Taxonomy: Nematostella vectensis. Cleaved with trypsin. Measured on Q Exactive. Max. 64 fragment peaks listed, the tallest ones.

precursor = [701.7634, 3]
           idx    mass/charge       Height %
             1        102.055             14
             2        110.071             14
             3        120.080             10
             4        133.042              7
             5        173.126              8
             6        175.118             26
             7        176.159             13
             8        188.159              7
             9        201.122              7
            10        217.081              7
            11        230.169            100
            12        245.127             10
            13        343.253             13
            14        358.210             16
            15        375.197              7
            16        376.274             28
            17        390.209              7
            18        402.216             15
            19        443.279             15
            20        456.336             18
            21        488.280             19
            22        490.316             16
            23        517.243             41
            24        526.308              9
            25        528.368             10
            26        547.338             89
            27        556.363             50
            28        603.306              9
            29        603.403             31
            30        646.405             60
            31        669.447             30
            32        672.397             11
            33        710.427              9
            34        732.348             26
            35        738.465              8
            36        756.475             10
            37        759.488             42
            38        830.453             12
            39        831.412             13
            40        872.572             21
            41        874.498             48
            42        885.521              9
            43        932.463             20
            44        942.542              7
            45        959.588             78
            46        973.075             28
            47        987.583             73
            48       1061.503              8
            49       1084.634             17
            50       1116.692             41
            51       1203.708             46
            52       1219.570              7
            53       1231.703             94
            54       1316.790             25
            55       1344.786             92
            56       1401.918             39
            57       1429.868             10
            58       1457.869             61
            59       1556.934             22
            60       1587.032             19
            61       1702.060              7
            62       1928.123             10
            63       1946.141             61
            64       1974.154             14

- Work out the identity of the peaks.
  y1 376.274, y2 490.316, y3 547.338, y4 646.405, y5 759.488, y6 872.572, y8 1116.692, y10 1587.032, y11 1702.060, b2 402.216, b3 517.243, b4 874.498, b5 987.583, b6 1084.634, b7 1231.703, b8 1344.786, b9 1457.869, b10 1556.934, a5 959.588, a7 1203.708, a8 1316.790, a9 1429.868, int. PF 245.127, int. IPF 358.210, imm. F 120.080, intact tag 230.169

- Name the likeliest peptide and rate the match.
  (+229.16)-GDDK(+229.16)IPFLLVGNK(+229.16) 0.99

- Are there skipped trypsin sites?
  The number of missed sites is 1: after K4.

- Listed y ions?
  y1, y2, y3, y4, y5, y6, y8, y10 and y11.